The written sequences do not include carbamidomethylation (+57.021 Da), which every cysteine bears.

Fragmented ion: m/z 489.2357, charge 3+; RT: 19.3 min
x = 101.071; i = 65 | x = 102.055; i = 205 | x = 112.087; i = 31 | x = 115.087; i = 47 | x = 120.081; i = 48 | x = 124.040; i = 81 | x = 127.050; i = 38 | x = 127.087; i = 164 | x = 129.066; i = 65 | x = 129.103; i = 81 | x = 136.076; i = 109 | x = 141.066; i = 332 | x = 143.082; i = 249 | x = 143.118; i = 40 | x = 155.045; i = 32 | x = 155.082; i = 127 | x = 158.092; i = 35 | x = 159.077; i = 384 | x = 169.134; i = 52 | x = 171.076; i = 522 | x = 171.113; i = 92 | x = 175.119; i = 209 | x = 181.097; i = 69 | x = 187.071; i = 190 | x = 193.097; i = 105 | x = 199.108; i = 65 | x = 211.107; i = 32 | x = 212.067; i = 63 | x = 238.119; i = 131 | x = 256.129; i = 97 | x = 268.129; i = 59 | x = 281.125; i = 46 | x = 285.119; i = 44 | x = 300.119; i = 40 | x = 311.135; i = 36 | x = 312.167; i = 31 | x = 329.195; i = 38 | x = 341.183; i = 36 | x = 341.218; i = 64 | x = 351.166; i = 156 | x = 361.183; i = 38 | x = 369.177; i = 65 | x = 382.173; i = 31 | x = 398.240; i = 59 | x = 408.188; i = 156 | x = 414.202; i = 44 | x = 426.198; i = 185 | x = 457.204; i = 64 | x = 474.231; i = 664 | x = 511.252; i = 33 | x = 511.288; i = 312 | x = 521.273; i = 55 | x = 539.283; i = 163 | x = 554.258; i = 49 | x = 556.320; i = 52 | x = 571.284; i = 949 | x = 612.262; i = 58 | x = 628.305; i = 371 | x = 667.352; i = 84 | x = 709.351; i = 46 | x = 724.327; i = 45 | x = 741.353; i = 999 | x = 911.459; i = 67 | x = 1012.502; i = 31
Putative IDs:
#1 GEP(+15.99)GPTGLP(+15.99)GPP(+15.99)GER, 0.75
#2 other, 0.25
Observed mass: 1464.685 Da
What each peak is:
102.06 → Imm-E
112.09 → Imm-R-NH3
127.09 → int(GP-CO)
143.08 → int(P(+15.99)G-CO)
143.12 → int(GL-CO)
155.08 → int(GP)
158.09 → y1-NH3
159.08 → a2
171.08 → int(P(+15.99)G)
171.11 → int(GL)
175.12 → y1
181.10 → y3 2+
187.07 → b2
199.11 → int(PT)
211.11 → int(PP(+15.99))
238.12 → int(GPT-H2O)
256.13 → int(GPT)
268.13 → int(P(+15.99)GP)
300.12 → b3
341.18 → int(GLP(+15.99)G)
361.18 → y3
369.18 → int(P(+15.99)GPT)
426.20 → int(P(+15.99)GPTG)
457.20 → y4-NH3
474.23 → y4
539.28 → int(P(+15.99)GPTGL)
554.26 → y5-NH3
571.28 → y5
612.26 → b7
628.31 → y6
724.33 → y7-NH3
741.35 → y7
911.46 → y9
1012.50 → y10

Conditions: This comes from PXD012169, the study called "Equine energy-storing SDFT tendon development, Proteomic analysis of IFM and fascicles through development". This sample is of Equus caballus origin. Sample details: material: superficial digital flexor tendon fascicles; time: 0-1 month. The peptides come from proteins digested with trypsin. Data were collected on Q Exactive.